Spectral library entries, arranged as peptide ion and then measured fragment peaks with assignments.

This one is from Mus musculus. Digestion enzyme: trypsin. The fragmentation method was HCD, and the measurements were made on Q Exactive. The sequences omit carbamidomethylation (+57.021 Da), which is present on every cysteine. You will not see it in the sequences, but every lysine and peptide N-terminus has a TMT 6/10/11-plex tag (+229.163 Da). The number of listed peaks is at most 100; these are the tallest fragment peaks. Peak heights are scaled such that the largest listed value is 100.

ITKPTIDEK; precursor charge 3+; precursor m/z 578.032
100.112=2
101.071=3
101.116=4
102.055=2 E immonium
110.071=23
120.081=8
136.076=8
136.677=2
155.126=3
156.123=3
157.133=2
158.129=2
158.136=3
159.133=3
164.986=2
165.398=3
171.113=2
173.149=7
175.119=5
175.156=4
176.159=6
186.153=4
187.144=7
188.159=6
199.108=2
203.659=2
204.157=2
204.226=2
210.025=2
229.167=3
230.170=100 tag ion
241.081=3
248.180=21
257.713=2
258.422=3
313.243=3
315.259=14 a1+
330.129=7
330.270=2
336.676=2
337.132=2
337.591=2
343.254=17 b1+
376.275=21 y1+
379.270=2
386.258=3
387.285=12
400.275=2
401.283=15 b3++
427.217=2 PTID internal
444.301=7 b2+
458.155=2
459.311=5
461.329=5
463.307=2
475.343=3
486.336=4
487.306=3 y2-H2O+
500.332=8 b5++
505.318=30 y2+
542.877=5
556.984=2
563.357=4
572.029=4 p-H2O+++
584.311=4
614.389=21 b7++
620.345=11 y3+
644.434=5
644.896=5 y7++
646.444=5
659.545=2
659.934=2
661.191=2
661.588=3
678.910=3 b8++
687.916=5
695.421=13 y8++
733.429=6 y4+
751.962=7
774.404=2
778.974=2
780.477=3
787.482=11
787.981=34
801.559=2 b3+
834.477=3 y5+
885.522=2
913.517=2 y6-H2O+
931.529=32 y6+
1030.831=3
1033.276=3
1034.059=3
1070.645=3
1072.650=2
1232.709=3
1235.712=2
1415.830=3
1417.827=6
1421.849=5
1423.851=3
Est. probability: 99%

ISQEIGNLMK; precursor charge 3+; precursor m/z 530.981
101.071=4 Q immonium
102.055=20 E immonium
104.053=5 M immonium
110.071=9
120.081=7
136.075=5
136.690=1
155.045=3
165.412=2
169.133=6
171.113=2 IG internal
172.071=14 GN internal
173.149=3
175.119=3
176.159=2
183.113=5
186.153=1
188.160=2
197.128=6
200.139=10 NL-CO internal
203.749=2
216.097=2 SQ internal
217.137=3
228.134=3 NL internal
229.167=2
230.160=2
230.170=47 tag ion
240.134=10
241.081=6
248.181=6
256.673=2
257.739=2
258.447=2
258.542=2
265.678=2
270.670=4
285.155=7 IGN internal
288.202=2
308.160=2
313.243=2
315.259=9 a1+
323.171=4
326.677=4
331.254=2
336.720=2
336.859=2
337.470=2
337.614=2
343.254=22 b1+
344.197=3
359.248=2 y1-NH3+
360.217=3
369.223=4
375.272=2
376.275=92 y1+
377.736=3
402.291=2 a2+
412.275=6 b2-H2O+
429.303=4
430.286=22 b2+
447.312=8
458.205=2
458.681=2
459.394=2
459.619=2
489.359=3
506.313=3
507.316=89 y2+
517.299=2 y7++
540.334=7 b3-H2O+
542.813=3
558.344=40 b3+
620.399=15 y3+
630.382=2
659.391=26 a4+
660.030=2
661.250=2
661.640=2
669.376=2 b4-H2O+
670.361=3 b4-NH3+
686.385=3
687.386=100 b4+
717.416=2 y4-NH3+
734.442=7 y4+
754.465=2
772.474=4 a5+
774.437=13 y5-NH3+
791.464=17 y5+
800.470=11 b5+
857.491=17 b6+
887.520=2 y6-NH3+
926.511=3
943.539=5 a7+
954.511=2 b7-NH3+
971.535=19 b7+
1030.936=2
1031.806=2
1032.560=2
1033.318=2
1034.215=2
Est. probability: 99%

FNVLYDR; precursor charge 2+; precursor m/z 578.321
110.071=1
112.087=11 R-NH3 immonium
113.071=2
114.586=1
114.914=1
115.087=4
116.071=9
120.081=4 F immonium
136.075=28 Y immonium
157.108=2 y1-H2O+
158.056=5
158.092=12 y1-NH3+
169.097=1
173.150=2
175.119=100 y1+
176.159=2
186.124=4 NV-CO internal
186.153=3
188.159=4
204.238=1
212.103=2
214.118=7 NV internal
230.113=2
230.170=38 tag ion
231.097=1
248.180=1
249.159=3 LY-CO internal
251.102=3 YD-CO internal
255.108=2
257.810=1
262.118=5
273.119=12 y2-NH3+
277.154=2 LY internal
279.097=4 YD internal
290.145=5 y2+
316.164=2
327.202=4 NVL internal
333.155=1
334.153=2
336.165=3
336.962=1
337.162=3
337.588=1
337.752=1
349.243=8 a1+
361.186=3
377.238=13 b1+
392.181=1 LYD internal
394.265=1
415.197=1
418.206=1
429.250=1
433.223=1
436.182=7 y3-NH3+
453.209=4 y3+
458.368=1
458.574=1
458.853=1
459.568=1
463.287=4 a2+
491.281=38 b2+
492.265=1
518.312=1
549.265=2 y4-NH3+
562.354=20 a3+
566.293=5 y4+
569.807=2 p-NH3++
589.365=2
590.349=44 b3+
659.447=1
660.240=1
660.686=1
661.927=1
662.325=1
665.361=4 y5+
675.438=3 a4+
703.433=22 b4+
762.376=3 y6-NH3+
779.403=9 y6+
838.502=2 a5+
866.496=3 b5+
909.537=1
926.471=7
980.483=3
981.526=8 b6+
983.492=3
997.509=10
998.508=19
1000.519=16
1001.516=17
1031.312=2
1032.183=1
1032.944=1
1033.714=1
1034.607=1
Est. probability: 99%

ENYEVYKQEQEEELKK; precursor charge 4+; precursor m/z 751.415
102.055=6 E immonium
105.464=5
105.501=4
110.071=8
120.081=5
136.076=16 Y immonium
138.055=12
155.126=5
156.123=4
157.133=4
158.136=7
168.065=5
173.149=8
175.119=5
175.156=5
176.159=9
183.113=5
188.159=6
204.087=6
229.118=9
230.170=96 tag ion
248.180=11
257.797=4
258.501=5
331.217=7 a1+
336.790=5
337.688=5
359.212=14 b1+
376.275=36 y1+
402.219=12
423.812=16 y3++
434.260=4
458.303=5
458.541=5
459.735=5
473.255=8 b2+
488.333=11 y4++
490.319=6
504.334=7
552.854=10 y5++
565.320=6
608.322=5 a3+
613.365=4
617.375=6 y6++
636.318=7 b3+
659.741=4
660.162=5
660.574=5
661.786=4
664.386=8
672.893=4 y7-NH3++
678.879=5
681.404=13 y7++
684.402=4
685.404=6
692.878=9 b7++
713.747=8 y11+++
719.382=37
733.534=6 y2+
734.367=5
737.368=4 a4+
745.926=4 y8++
746.770=8 y12+++
746.911=7 p-H2O++++
747.165=14 p-NH3++++
756.906=8 b8++
765.361=18 b4+
789.785=4 y13+++
798.491=5
801.445=5 y9-NH3++
809.958=5 y9++
821.428=10 b9++
844.135=5 y14+++
864.429=15 b5+
876.466=6 b15+++
882.151=9 y15+++
885.459=4 b10++
925.166=16
943.171=11
948.845=26
949.178=100
949.974=9 b11++
1014.501=6 b12++
1027.492=8 b6+
1031.183=6
1031.988=6
1032.800=4
1033.632=5
1036.550=5
1070.116=6 y11++
1079.022=4 b13++
1244.654=4
1335.696=5
1338.701=5
1343.701=6
1347.711=11
1832.191=5
1834.113=5
1836.041=5
1837.995=6
Est. probability: 99%

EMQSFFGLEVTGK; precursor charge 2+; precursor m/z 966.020
101.071=3 Q immonium
102.055=2 E immonium
104.053=2 M immonium
107.391=2
110.071=13
120.081=14 F immonium
121.028=7
136.076=12
138.055=89
144.065=7
151.039=2
155.081=3
159.092=4
167.034=5
168.065=37
171.112=3
173.149=6
175.119=7
175.156=6
176.160=6
179.034=2
183.149=3
186.076=14
186.153=3
188.159=10
196.060=2
197.044=6
199.107=2
201.123=2
204.086=39
211.144=2
226.118=3
227.102=3
229.166=2
230.170=100 tag ion
247.128=3
248.180=15
260.106=2
274.091=5
290.087=6
301.206=3
315.259=3
331.217=19 a1+
341.145=3
343.253=4
359.212=37 b1+
366.139=9
376.275=34 y1+
389.181=2
433.297=23 y2+
462.258=7 a2+
473.328=2
489.359=6
490.253=19 b2+
490.309=2
507.275=3
514.297=4
515.301=5
534.344=25 y3+
560.396=4
590.316=9 a3+
618.311=22 b3+
633.412=13 y4+
661.438=2
677.348=5 a4+
687.329=3 b4-H2O+
705.342=19 b4+
762.455=8 y5+
824.405=9
825.420=6
834.401=3 b5-H2O+
852.411=11 b5+
875.539=3 y6+
932.560=12 y7+
957.516=5
971.485=3 a6+
972.485=4 a6+ isotope
980.430=2
995.552=6
999.480=7 b6+
1000.483=8 b6+ isotope
1030.835=2
1056.500=10 b7+
1079.610=7
1080.632=8
1142.569=3
1169.584=4 b8+
1170.588=7
1227.674=5
1298.598=6
1299.602=12
1313.699=3
1314.702=7
1398.667=5
1499.709=2
1573.783=4
1773.854=3
1774.859=10
1833.500=2
1837.371=3
Est. probability: 99%